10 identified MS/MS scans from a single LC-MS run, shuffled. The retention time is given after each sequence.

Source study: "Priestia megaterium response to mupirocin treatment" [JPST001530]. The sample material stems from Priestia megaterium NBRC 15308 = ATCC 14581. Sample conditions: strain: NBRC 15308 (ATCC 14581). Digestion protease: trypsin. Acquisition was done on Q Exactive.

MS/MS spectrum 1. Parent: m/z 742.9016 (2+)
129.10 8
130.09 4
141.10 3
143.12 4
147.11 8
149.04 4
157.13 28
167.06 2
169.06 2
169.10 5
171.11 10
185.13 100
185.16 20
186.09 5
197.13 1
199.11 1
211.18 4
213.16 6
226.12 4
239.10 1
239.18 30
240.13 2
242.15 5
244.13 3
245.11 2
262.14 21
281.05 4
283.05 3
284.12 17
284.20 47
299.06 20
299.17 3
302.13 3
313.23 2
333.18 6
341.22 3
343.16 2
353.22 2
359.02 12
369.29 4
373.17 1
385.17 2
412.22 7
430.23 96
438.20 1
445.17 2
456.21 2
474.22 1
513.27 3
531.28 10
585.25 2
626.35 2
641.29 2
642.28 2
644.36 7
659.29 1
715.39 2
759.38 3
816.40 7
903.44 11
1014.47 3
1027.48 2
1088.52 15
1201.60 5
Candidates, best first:
#1 IAVIGQSGDLTPADK (confidence 99%)
Ions assigned: 129.10 [y1-H2O]; 130.09 [y1-NH3]; 141.10 [internal PA-CO]; 143.12 [internal AV-CO]; 147.11 [y1]; 157.13 [a2]; 169.10 [internal PA]; 171.11 [internal AV]; 185.13 [b2]; 185.16 [internal VI-CO]; 186.09 [internal GQ]; 199.11 [internal TP]; 213.16 [internal VI]; 244.13 [y2-H2O]; 245.11 [y2-NH3]; 262.14 [y2]; 284.12 [internal PAD]; 284.20 [b3]; 299.17 [internal IGQ]; 333.18 [y3]; 341.22 [internal AVIG]; 385.17 [internal TPAD]; 412.22 [y4-H2O]; 430.23 [y4]; 513.27 [y5-H2O]; 531.28 [y5]; 626.35 [y6-H2O]; 644.36 [y6]; 759.38 [y7]; 816.40 [y8]; 903.44 [y9]; 1014.47 [y10-NH3]; 1088.52 [y11]; 1201.60 [y12]
Eluted at 49.2 min

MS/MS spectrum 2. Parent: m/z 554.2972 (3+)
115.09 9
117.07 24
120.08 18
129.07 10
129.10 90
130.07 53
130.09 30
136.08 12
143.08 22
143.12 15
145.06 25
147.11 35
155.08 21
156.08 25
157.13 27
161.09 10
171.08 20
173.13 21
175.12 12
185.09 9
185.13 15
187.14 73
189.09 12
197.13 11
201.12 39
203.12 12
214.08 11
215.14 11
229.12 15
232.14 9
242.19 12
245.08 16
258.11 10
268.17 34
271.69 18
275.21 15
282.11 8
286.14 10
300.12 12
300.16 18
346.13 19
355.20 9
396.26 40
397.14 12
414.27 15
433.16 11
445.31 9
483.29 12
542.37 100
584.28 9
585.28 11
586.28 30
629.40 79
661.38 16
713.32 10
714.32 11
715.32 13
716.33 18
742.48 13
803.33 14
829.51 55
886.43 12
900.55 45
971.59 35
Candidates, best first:
#1 GSSTEDIAASISPGLKK (confidence 99%)
Ions assigned: 117.07 [a2]; 129.10 [y1-H2O]; 130.09 [y1-NH3]; 145.06 [b2]; 147.11 [y1]; 214.08 [b3-H2O]; 268.17 [internal PGL]; 271.69 [y5²⁺]; 275.21 [y2]; 300.16 [internal DIA]; 346.13 [internal TED]; 355.20 [internal ISPG]; 396.26 [internal PGLK]; 433.16 [internal STED]; 445.31 [y4]; 542.37 [y5]; 629.40 [y6]; 742.48 [y7]; 829.51 [y8]; 900.55 [y9]; 971.59 [y10]
Eluted at 43.1 min

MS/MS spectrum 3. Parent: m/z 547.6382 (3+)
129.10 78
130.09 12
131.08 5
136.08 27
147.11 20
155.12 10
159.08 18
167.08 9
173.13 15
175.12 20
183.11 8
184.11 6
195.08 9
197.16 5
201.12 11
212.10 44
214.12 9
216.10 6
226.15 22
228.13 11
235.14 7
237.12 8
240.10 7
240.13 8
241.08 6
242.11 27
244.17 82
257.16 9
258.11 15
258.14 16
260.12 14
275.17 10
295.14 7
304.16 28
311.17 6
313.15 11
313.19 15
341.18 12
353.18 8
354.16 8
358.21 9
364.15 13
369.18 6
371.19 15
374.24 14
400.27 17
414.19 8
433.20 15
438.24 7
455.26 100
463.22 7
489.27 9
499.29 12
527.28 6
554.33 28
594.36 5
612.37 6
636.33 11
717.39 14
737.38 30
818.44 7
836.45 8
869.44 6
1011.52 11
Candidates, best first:
#1 IKQEIPNTYVPNPK (confidence 99%)
Ions assigned: 129.10 [y1-H2O]; 130.09 [y1-NH3]; 136.08 [immonium Y]; 147.11 [y1]; 226.15 [y2-H2O]; 228.13 [y4²⁺]; 244.17 [y2]; 295.14 [internal PNT-H2O]; 313.15 [internal PNT]; 341.18 [y3-NH3]; 353.18 [internal QEI-H2O]; 358.21 [y3]; 371.19 [internal QEI]; 438.24 [y4-NH3]; 455.26 [y4]; 499.29 [b4]; 554.33 [y5]; 594.36 [b5-H2O]; 612.37 [b5]; 636.33 [y11²⁺]; 717.39 [y6]; 818.44 [y7]; 1011.52 [y9-H2O]
Eluted at 33.6 min

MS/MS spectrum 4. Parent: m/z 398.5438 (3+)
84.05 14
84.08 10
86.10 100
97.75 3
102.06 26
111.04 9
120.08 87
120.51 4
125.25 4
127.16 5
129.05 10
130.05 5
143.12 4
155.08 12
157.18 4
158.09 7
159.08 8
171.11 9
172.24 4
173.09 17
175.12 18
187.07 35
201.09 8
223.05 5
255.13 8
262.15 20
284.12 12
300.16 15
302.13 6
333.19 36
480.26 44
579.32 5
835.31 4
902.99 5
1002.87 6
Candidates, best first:
#1 AETALEVFASR (confidence 99%)
Ions assigned: 84.05 [immonium E-H2O]; 86.10 [immonium L/I]; 102.06 [immonium E]; 120.08 [immonium F]; 158.09 [y1-NH3]; 159.08 [internal AS]; 173.09 [a2]; 175.12 [y1]; 201.09 [b2]; 262.15 [y2]; 284.12 [b3-H2O]; 302.13 [b3]; 333.19 [y3]; 480.26 [y4]; 579.32 [y5]
Eluted at 65.3 min

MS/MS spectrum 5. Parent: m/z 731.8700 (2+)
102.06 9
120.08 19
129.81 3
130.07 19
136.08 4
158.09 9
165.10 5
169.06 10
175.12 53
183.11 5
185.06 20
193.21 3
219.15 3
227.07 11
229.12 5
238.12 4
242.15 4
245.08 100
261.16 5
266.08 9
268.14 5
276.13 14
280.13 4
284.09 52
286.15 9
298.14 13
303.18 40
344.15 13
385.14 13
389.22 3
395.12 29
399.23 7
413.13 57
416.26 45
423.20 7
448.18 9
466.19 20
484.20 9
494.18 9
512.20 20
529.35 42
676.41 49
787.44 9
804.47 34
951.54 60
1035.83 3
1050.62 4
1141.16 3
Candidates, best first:
#1 [Gln->pyro-Glu]-QGDEVFQFLLQR (confidence 99%)
Ions assigned: 102.06 [immonium E]; 120.08 [immonium F]; 158.09 [y1-NH3]; 169.06 [b2]; 175.12 [y1]; 227.07 [internal DE-H2O]; 229.12 [internal EV]; 242.15 [internal LQ]; 245.08 [internal DE]; 261.16 [internal FL]; 266.08 [b3-H2O]; 276.13 [internal FQ]; 284.09 [b3]; 286.15 [y2-NH3]; 303.18 [y2]; 344.15 [internal DEV]; 385.14 [a4]; 389.22 [internal QFL]; 395.12 [b4-H2O]; 399.23 [y3-NH3]; 413.13 [b4]; 416.26 [y3]; 423.20 [internal FQF]; 484.20 [a5]; 494.18 [b5-H2O]; 512.20 [b5]; 529.35 [y4]; 676.41 [y5]; 787.44 [y6-NH3]; 804.47 [y6]; 951.54 [y7]
Eluted at 108.8 min

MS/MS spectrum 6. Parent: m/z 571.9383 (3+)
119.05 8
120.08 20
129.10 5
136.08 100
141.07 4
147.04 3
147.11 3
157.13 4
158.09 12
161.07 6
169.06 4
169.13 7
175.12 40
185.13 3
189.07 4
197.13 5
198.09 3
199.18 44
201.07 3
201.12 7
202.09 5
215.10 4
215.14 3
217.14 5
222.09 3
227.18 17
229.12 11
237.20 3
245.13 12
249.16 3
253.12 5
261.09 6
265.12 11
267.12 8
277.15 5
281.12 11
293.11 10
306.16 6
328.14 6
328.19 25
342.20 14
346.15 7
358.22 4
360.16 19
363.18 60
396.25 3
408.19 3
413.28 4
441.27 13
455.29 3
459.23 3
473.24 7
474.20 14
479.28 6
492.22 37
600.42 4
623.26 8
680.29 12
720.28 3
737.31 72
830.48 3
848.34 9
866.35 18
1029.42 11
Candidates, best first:
#1 LIVDLMYEGGMEGMR (confidence 98%)
Ions assigned: 136.08 [immonium Y]; 158.09 [y1-NH3]; 161.07 [internal GM-CO]; 175.12 [y1]; 189.07 [internal GM]; 199.18 [a2]; 201.12 [internal DL-CO]; 215.10 [internal VD]; 217.14 [internal LM-CO]; 227.18 [b2]; 229.12 [internal DL]; 245.13 [internal LM]; 261.09 [internal ME]; 265.12 [internal YE-CO]; 293.11 [internal YE]; 306.16 [y2]; 328.19 [internal IVD]; 346.15 [y3-NH3]; 360.16 [internal DLM]; 363.18 [y3]; 408.19 [internal LMY]; 413.28 [a4]; 441.27 [b4]; 459.23 [internal VDLM]; 492.22 [y4]; 623.26 [y5]; 680.29 [y6]; 720.28 [y7-NH3]; 737.31 [y7]; 848.34 [y8-H2O]; 866.35 [y8]; 1029.42 [y9]
Eluted at 97.9 min

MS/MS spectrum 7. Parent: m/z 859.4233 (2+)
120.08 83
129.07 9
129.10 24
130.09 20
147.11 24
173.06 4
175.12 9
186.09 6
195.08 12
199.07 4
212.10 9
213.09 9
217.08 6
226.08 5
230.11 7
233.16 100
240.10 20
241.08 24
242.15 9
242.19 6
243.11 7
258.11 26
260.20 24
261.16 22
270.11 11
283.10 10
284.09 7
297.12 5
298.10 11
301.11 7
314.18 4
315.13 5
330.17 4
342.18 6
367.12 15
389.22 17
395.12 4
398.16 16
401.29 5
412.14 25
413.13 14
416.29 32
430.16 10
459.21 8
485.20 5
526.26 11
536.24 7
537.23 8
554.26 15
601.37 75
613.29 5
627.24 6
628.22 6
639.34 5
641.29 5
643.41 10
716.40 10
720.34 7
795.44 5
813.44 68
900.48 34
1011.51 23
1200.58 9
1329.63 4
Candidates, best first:
#1 FIQEGDQSPDGQGVIK (confidence 99%)
Ions assigned: 120.08 [immonium F]; 129.10 [y1-H2O]; 130.09 [y1-NH3]; 147.11 [y1]; 173.06 [internal GD]; 186.09 [internal GQ]; 213.09 [internal PD]; 230.11 [internal QE-CO]; 233.16 [a2]; 240.10 [internal QE-H2O]; 242.15 [internal IQ]; 242.19 [y2-H2O]; 243.11 [internal GQG]; 258.11 [internal QE]; 260.20 [y2]; 261.16 [b2]; 270.11 [internal PDG]; 297.12 [internal QEG-H2O]; 301.11 [internal GDQ]; 315.13 [internal QEG]; 342.18 [internal GQGV]; 389.22 [b3]; 398.16 [internal PDGQ]; 416.29 [y4]; 430.16 [internal QEGD]; 554.26 [internal PDGQGV]; 601.37 [y6]; 716.40 [y7]; 720.34 [y14-H2O²⁺]; 795.44 [y8-H2O]; 813.44 [y8]; 900.48 [y9]; 1011.51 [y10-NH3]; 1200.58 [y12]; 1329.63 [y13]
Eluted at 40.1 min

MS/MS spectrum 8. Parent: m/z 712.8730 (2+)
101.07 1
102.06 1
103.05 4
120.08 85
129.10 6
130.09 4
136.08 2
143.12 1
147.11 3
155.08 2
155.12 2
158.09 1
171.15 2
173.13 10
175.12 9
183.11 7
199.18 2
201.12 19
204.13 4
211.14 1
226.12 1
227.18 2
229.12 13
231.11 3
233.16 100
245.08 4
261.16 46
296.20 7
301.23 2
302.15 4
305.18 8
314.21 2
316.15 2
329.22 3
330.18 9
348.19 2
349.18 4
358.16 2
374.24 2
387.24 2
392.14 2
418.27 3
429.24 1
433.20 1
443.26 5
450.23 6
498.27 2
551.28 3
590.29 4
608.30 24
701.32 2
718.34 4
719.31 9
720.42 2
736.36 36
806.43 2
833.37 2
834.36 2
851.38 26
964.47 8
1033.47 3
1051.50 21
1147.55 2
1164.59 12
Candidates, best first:
#1 FILSLDQGTTSSR (confidence 99%)
Ions assigned: 101.07 [immonium Q]; 120.08 [immonium F]; 158.09 [y1-NH3]; 173.13 [internal LS-CO]; 175.12 [y1]; 183.11 [internal LS-H2O]; 199.18 [internal IL-CO]; 201.12 [internal LS]; 227.18 [internal IL]; 229.12 [internal LD]; 233.16 [a2]; 261.16 [b2]; 296.20 [internal ILS-H2O]; 314.21 [internal ILS]; 316.15 [internal SLD]; 349.18 [y3]; 374.24 [b3]; 429.24 [internal LSLD]; 433.20 [y4-NH3]; 443.26 [b4-H2O]; 450.23 [y4]; 551.28 [y5]; 590.29 [y6-H2O]; 608.30 [y6]; 718.34 [y7-H2O]; 736.36 [y7]; 833.37 [y8-H2O]; 834.36 [y8-NH3]; 851.38 [y8]; 964.47 [y9]; 1051.50 [y10]; 1147.55 [y11-NH3]; 1164.59 [y11]
Eluted at 68.3 min

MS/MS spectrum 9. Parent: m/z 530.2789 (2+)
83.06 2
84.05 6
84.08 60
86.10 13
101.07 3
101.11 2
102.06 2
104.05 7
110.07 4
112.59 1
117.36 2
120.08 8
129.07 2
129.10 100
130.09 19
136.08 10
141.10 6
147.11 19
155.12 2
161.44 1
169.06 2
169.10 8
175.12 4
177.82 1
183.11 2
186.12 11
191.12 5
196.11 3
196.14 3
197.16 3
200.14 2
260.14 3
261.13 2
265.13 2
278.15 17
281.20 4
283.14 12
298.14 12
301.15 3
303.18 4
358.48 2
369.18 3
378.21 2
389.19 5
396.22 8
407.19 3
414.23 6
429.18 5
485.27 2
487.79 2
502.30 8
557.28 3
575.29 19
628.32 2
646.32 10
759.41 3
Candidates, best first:
#1 DGKLAPAEMK (confidence 99%)
Ions assigned: 84.05 [immonium E-H2O]; 84.08 [immonium K-NH3]; 86.10 [immonium L/I]; 101.11 [immonium K]; 102.06 [immonium E]; 104.05 [immonium M]; 129.10 [y1-H2O]; 130.09 [y1-NH3]; 147.11 [y1]; 260.14 [y2-H2O]; 261.13 [y2-NH3]; 278.15 [y2]; 283.14 [b3-H2O]; 298.14 [internal PAE]; 301.15 [b3]; 369.18 [internal APAE]; 389.19 [y3-H2O]; 396.22 [b4-H2O]; 407.19 [y3]; 414.23 [b4]; 429.18 [internal PAEM]; 485.27 [b5]; 557.28 [y5-H2O]; 575.29 [y5]; 628.32 [y6-H2O]; 646.32 [y6]; 759.41 [y7]
Eluted at 17.8 min

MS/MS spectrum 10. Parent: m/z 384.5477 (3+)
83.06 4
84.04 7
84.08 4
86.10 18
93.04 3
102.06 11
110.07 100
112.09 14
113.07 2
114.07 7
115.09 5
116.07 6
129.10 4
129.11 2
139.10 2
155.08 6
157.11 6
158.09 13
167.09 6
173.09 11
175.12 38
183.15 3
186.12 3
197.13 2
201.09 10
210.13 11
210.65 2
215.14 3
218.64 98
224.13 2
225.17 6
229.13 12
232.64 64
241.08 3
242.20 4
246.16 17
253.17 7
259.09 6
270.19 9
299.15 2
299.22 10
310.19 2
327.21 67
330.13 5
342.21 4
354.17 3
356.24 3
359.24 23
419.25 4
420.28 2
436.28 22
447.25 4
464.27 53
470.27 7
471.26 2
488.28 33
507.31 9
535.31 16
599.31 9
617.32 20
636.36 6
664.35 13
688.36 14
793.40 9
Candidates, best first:
#1 RLGHAEEIAR (confidence 99%)
Ions assigned: 84.04 [immonium E-H2O]; 86.10 [immonium L/I]; 102.06 [immonium E]; 110.07 [immonium H]; 112.09 [immonium R-NH3]; 129.11 [a1]; 157.11 [y1-H2O]; 158.09 [y1-NH3]; 173.09 [internal AE-CO]; 175.12 [y1]; 201.09 [internal AE]; 224.13 [b4-NH3²⁺]; 229.13 [y2-NH3]; 232.64 [b4²⁺]; 241.08 [internal EE-H2O]; 242.20 [a2]; 246.16 [y2]; 253.17 [b2-NH3]; 259.09 [internal EE]; 270.19 [b2]; 299.22 [a3]; 310.19 [b3-NH3]; 327.21 [b3]; 330.13 [internal AEE]; 342.21 [y3-NH3]; 359.24 [y3]; 436.28 [a4]; 447.25 [b4-NH3]; 464.27 [b4]; 470.27 [y4-H2O]; 488.28 [y4]; 507.31 [a5]; 535.31 [b5]; 599.31 [y5-H2O]; 617.32 [y5]; 636.36 [a6]; 664.35 [b6]; 688.36 [y6]; 793.40 [b7]
Eluted at 13.8 min